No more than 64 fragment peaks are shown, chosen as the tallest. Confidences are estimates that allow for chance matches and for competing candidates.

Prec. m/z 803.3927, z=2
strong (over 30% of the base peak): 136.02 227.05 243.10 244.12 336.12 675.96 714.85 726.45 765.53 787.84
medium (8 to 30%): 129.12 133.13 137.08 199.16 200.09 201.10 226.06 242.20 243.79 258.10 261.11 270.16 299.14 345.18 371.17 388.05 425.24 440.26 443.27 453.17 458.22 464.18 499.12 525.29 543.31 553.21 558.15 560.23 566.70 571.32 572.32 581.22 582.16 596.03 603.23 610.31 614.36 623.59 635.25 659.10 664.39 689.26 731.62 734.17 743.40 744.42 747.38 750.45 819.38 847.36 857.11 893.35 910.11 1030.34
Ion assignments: y1 133.13, immonium Y 136.02, b2 242.20, y2-H2O 243.10, y2 261.11, b3 371.17, b4-H2O 440.26, b4 458.22, y4-NH3 464.18, a5 543.31, b5-H2O 553.21, b5 571.32, y5 596.03, b7 847.36
Match: LKESIIYYDGYQN
Confidence: 99%
Calculated monoisotopic mass: 1604.7722 Da
Mass error: -0.9 ppm
Precursor neutral mass: 1604.771 Da

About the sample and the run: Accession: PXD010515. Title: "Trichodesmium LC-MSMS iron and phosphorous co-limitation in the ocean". The material is from Trichodesmium erythraeum IMS101. Sample details: strain: IMS101. Enzyme used for proteolysis: trypsin. What were the spectra measured on? Orbitrap Fusion. Expect fragment mass errors of up to 0.5 m/z.